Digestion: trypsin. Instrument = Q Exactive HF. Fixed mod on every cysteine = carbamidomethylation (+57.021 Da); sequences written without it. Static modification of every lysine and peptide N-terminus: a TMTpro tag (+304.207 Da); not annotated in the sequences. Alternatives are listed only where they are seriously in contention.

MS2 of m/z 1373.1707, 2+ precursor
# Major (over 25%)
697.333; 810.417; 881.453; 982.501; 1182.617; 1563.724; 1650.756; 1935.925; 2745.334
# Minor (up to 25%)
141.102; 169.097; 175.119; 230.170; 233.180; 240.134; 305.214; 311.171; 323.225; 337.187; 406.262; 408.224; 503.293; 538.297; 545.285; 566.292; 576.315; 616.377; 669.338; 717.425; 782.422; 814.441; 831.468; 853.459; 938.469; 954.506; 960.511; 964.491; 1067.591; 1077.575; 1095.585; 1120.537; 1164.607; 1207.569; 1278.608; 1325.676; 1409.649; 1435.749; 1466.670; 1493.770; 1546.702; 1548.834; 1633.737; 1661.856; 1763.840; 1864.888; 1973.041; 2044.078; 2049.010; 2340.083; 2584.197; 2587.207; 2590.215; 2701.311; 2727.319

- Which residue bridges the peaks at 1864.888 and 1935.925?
  A gap of 71.037 fits alanine (A), residue mass 71.037.

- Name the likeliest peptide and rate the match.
  TCMIATISPGMASCENTLNTLR
Confidence: firm, 99%
Other candidates: n/a

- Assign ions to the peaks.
  175.119	y1
305.214	tag ion
406.262	b1
503.293	y4
538.297	a2
566.292	b2
616.377	y5
669.338	a3
697.333	b3
717.425	y6
782.422	a4
810.417	b4
814.441	y7-NH3
831.468	y7
853.459	a5
881.453	b5
954.506	a6
960.511	y8
964.491	b6-H2O
982.501	b6
1067.591	a7
1077.575	b7-H2O
1095.585	b7
1120.537	y9
1164.607	b8-H2O
1182.617	b8
1207.569	y10
1278.608	y11
1409.649	y12
1466.670	y13
1546.702	y14-NH3
1563.724	y14
1633.737	y15-NH3
1650.756	y15
1763.840	y16
1864.888	y17
1935.925	y18
2049.010	y19
2340.083	y21
2745.334	p

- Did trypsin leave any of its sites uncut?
  None present.